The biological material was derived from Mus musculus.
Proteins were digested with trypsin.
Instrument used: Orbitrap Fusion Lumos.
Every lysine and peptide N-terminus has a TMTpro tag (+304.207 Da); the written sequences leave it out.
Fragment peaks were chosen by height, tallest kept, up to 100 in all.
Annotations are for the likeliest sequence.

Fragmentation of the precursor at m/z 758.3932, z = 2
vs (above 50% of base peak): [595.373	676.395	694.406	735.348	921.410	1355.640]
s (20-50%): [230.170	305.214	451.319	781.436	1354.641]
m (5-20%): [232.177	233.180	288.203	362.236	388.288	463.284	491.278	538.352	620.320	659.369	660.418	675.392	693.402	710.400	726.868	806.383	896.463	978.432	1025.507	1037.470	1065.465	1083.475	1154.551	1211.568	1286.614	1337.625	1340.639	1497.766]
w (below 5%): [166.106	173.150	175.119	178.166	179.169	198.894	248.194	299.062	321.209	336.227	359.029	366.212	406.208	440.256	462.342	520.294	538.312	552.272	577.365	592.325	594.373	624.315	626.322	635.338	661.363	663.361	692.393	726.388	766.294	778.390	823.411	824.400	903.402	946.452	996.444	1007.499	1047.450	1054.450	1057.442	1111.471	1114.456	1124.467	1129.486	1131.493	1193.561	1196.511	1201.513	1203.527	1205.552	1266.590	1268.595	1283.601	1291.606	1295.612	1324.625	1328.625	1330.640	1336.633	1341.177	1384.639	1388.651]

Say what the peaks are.
y1+ +K at 451.319 | y2+ +S at 538.352 | y3+ +G at 595.373 | y4+ +D at 710.400 | y5+ +A at 781.436 | y6+ +D at 896.463 | y7+ +E at 1025.507 | y8+ +E at 1154.551 | b1+ +G at 362.236 | b2+ +E at 491.278 | b3+ +E at 620.320 | b4+ +D at 735.348 | b5+ +A at 806.383 | b6+ +D at 921.410 | b7+ +G at 978.432 | b8+ +S at 1065.465 | y3-H2O+ at 577.365 | y4-H2O+ at 692.393 | y7-H2O+ at 1007.499 | b6-H2O+ at 903.402 | b8-H2O+ at 1047.450 | a2+ at 463.284 | a3+ at 592.325 | a5+ at 778.390 | a8+ at 1037.470 | cleaved tag at 305.214

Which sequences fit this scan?
GEEDADGSK (confident, 99%)

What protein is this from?
Eukaryotic translation initiation factor 4 gamma 1 (Eif4g1, Q6NZJ6), residues 752 to 760.

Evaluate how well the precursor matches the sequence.
The m/z should be 758.3928 in theory, so the error is +0.6 ppm.